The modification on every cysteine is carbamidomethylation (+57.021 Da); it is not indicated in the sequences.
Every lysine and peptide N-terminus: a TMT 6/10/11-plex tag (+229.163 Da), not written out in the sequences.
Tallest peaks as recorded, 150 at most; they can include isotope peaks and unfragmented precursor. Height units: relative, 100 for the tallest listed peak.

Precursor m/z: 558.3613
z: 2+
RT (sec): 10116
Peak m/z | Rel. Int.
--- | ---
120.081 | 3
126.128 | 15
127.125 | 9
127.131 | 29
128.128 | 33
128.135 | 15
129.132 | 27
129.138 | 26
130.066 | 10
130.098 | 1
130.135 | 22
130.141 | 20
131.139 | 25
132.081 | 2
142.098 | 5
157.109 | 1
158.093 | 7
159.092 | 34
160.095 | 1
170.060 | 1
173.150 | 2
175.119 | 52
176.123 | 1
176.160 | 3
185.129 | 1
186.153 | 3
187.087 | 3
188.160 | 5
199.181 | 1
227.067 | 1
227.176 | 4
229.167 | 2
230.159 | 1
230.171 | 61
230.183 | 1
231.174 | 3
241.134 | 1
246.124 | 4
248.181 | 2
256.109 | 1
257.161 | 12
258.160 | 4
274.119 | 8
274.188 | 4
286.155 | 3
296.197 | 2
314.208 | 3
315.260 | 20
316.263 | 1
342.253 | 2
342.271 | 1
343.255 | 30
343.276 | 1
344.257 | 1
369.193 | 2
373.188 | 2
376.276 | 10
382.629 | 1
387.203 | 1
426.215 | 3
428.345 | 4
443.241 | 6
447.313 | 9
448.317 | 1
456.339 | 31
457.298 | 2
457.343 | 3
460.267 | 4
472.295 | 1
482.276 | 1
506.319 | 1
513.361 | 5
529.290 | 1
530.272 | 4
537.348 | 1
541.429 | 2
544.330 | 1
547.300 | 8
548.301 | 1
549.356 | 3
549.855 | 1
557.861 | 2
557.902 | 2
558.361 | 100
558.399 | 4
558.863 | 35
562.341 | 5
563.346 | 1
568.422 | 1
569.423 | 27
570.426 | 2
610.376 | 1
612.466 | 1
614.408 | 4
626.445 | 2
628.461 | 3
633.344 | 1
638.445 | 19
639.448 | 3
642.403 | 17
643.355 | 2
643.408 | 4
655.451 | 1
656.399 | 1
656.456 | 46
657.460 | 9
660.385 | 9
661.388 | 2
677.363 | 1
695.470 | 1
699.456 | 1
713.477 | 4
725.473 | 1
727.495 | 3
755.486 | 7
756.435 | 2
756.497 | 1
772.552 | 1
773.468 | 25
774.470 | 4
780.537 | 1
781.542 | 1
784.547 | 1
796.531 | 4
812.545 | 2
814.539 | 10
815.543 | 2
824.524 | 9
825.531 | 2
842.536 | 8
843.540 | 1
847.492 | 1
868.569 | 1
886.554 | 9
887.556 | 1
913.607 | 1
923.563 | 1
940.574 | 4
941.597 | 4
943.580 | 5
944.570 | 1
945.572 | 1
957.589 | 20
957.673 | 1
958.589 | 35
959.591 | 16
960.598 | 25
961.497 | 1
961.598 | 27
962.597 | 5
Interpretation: ILLSWVR [0.99]
Monoisotopic mass: 1114.7066 Da | Precursor mass error: +1.3 ppm | Explained intensity: 74% | Backbone bonds with an ion: 6 of 6
Peak labels: 126.128 tag reporter, 127.125 tag reporter, 127.131 tag reporter, 128.128 tag reporter, 128.135 tag reporter, 129.132 tag reporter, 129.138 tag reporter, 130.135 tag reporter, 130.141 tag reporter, 131.139 tag reporter, 157.109 y(1)-H2O, 158.093 y(1)-NH3, 159.092 Imm-W, 160.095 Imm-W M+1, 175.119 y(1), 176.123 y(1) M+1, 199.181 LL-CO internal, 227.176 LL internal, 230.171 intact tag, 231.174 intact tag M+1, 246.124 SW-CO internal, 256.109 SW-H2O internal, 257.161 y(2)-NH3, 258.160 WV-CO internal, 274.119 SW internal, 274.188 y(2), 286.155 WV internal, 296.197 LLS-H2O internal, 314.208 LLS internal, 315.260 a(1), 316.263 a(1) M+1, 343.255 b(1), 344.257 b(1) M+1, 369.193 LSW-H2O internal, 373.188 SWV internal, 387.203 LSW internal, 428.345 a(2), 443.241 y(3)-NH3, 456.339 b(2), 457.343 b(2) M+1, 460.267 y(3), 529.290 y(4)-H2O, 530.272 y(4)-NH3, 541.429 a(3), 547.300 y(4), 548.301 y(4) M+1, 549.356 precursor-H2O++, 549.855 precursor-H2O++ M+1, 558.361 precursor++, 558.863 precursor++ M+1, 569.423 b(3), 570.426 b(3) M+1, 628.461 a(4), 638.445 b(4)-H2O, 639.448 b(4)-H2O M+1, 643.355 y(5)-NH3, 656.456 b(4), 657.460 b(4) M+1, 660.385 y(5), 661.388 y(5) M+1, 756.435 y(6)-NH3, 773.468 y(6), 774.470 y(6) M+1, 814.539 a(5), 815.543 a(5) M+1, 824.524 b(5)-H2O, 825.531 b(5)-H2O M+1, 842.536 b(5), 843.540 b(5) M+1, 913.607 a(6), 941.597 b(6)

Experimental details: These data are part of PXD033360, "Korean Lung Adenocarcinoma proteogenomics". Origin (species): Homo sapiens. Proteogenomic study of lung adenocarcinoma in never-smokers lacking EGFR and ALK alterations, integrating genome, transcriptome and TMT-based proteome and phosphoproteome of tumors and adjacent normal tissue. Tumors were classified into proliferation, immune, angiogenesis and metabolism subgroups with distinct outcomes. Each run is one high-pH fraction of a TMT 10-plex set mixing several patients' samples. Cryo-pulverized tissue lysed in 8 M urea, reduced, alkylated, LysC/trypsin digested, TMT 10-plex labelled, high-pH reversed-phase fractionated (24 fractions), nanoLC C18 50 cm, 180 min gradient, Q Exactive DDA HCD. Sample conditions: material: lung tissue; clinical group: never-smoker lung adenocarcinoma without EGFR or ALK alteration; extract: tryptic peptides, high-pH reversed-phase fraction, global proteome; fraction: 15. Digestion protease: trypsin. The spectra come from Q Exactive, and fragmentation was by HCD.